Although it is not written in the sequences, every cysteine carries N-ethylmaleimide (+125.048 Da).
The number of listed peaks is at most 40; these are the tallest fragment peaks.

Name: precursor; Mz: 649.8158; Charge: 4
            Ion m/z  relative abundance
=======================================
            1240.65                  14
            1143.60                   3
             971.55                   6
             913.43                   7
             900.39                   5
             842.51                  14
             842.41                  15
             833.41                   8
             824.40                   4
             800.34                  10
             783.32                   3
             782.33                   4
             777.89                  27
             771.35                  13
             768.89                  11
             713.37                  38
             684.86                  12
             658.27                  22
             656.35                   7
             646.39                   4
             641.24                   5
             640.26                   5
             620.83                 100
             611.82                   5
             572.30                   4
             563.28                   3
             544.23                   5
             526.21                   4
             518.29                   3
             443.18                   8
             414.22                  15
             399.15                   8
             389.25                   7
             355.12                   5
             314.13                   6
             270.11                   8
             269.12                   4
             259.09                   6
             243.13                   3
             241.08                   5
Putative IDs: {"AAPTDETNIEEGGAPGDEPVKEK(gg)K": 0.98}
Modifications: a diglycine remnant of ubiquitin on K23
Chemical formula: C108H174N30O44
Mass error: +1.6 ppm
Backbone bonds with an ion: 13 of 23
Observed mass: 2595.234 Da
Order not fixed by the main ion series: A1-N8, G16-D17, P19-V20, K23-K24
Labelled peaks: 389.25 y2, 518.29 y3, 646.39 y4, 842.51 y6, 971.55 y7, 1143.60 y9, 572.30 y9^2+, 1240.65 y10, 620.83 y10^2+, 414.22 y10^3+, 656.35 y11^2+, 684.86 y12^2+, 713.37 y13^2+, 777.89 y14^2+, 842.41 y15^2+, 800.34 b8, 913.43 b9, 611.82 y10-18^2+, 768.89 y14-18^2+, 833.41 y15-18^2+, 782.33 b8-18, 783.32 b8-17, 241.08 internal EE-18, 243.13 internal IE, 259.09 internal EE, 270.11 internal PGD, 314.13 internal PTD, 399.15 internal PGDE, 443.18 internal PTDE, 544.23 internal PTDET, 658.27 internal PTDETN

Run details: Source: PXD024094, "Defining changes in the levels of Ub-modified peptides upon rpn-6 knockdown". The sample under study is from Caenorhabditis elegans. Experimental condition: material: whole worms; genotype: wild type; time: day 5 of adulthood; extract: diGly (K-ε-GG) peptide enrichment; treatment: rpn-6 RNAi. Protein cleavage by trypsin. Precursors were fragmented using HCD; instrument: Q Exactive HF.